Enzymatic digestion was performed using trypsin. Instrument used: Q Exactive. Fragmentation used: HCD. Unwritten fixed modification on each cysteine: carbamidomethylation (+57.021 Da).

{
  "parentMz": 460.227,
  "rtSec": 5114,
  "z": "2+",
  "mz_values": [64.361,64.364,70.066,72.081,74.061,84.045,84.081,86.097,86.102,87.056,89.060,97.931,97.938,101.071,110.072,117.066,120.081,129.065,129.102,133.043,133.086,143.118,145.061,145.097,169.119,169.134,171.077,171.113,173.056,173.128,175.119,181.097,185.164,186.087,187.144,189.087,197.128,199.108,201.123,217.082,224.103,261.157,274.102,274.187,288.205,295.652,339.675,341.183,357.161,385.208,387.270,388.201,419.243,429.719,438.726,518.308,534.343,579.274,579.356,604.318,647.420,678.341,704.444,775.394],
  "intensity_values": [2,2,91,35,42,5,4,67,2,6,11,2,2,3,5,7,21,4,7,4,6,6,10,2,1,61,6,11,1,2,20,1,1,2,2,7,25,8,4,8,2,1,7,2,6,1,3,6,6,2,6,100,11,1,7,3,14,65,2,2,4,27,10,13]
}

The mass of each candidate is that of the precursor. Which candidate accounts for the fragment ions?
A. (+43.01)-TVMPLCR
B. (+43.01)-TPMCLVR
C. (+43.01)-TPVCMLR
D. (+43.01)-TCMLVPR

C

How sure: 0.90
What each peak is: 175.12 (y1), 288.21 (y2), 419.24 (y3), 579.27 (y4), 678.34 (y5), 339.68 (y5++), 775.39 (y6), 388.20 (y6++), 145.06 (b1), 341.18 (b3), 224.10 (b2-H2O), 117.07 (a1), 169.13 (int(PV-CO)), 197.13 (int(PV)), 357.16 (int(PVC)), 70.07 (imm. P), 72.08 (imm. V), 74.06 (imm. T), 86.10 (imm. L/I), 133.04 (imm. C(cam))